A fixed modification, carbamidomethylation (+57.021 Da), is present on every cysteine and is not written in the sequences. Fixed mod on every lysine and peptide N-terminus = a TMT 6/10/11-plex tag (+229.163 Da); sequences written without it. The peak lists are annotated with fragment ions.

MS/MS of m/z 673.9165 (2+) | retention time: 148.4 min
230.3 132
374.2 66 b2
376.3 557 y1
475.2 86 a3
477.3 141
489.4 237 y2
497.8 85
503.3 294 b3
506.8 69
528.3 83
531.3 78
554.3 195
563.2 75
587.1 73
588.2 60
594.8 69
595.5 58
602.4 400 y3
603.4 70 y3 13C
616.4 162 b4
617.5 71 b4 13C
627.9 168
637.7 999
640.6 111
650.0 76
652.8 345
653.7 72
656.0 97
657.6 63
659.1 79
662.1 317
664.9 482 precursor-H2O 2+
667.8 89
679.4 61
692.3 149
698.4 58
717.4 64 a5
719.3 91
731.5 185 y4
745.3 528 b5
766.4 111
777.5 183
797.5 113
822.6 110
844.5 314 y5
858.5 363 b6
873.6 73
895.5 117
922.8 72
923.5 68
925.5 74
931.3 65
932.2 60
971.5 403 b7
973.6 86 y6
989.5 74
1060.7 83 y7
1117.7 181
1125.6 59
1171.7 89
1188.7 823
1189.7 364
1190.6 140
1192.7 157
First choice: GSELELLK - very strong
Mods: only the fixed ones; Precursor error: -2.8 ppm; Bond coverage: 7 of 7; Source protein: E3 ubiquitin-protein ligase TRIM21 (Trim21, D4ACF2); Position in protein: 251-258; Protein's organism: Rattus norvegicus; Order taken from the database: none

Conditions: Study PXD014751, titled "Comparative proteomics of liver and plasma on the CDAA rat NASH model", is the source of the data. The sample derives from Rattus norvegicus. Conditions of this sample: strain: Han Wistar (RjHan:WI); time: 12 weeks on diet; diet: CDAA and CSAA animals mixed in one TMT plex. enzyme=trypsin. Spectra were recorded on Orbitrap Fusion Lumos using CID fragmentation. Fragments were measured at unit resolution, so match them within 0.5 m/z.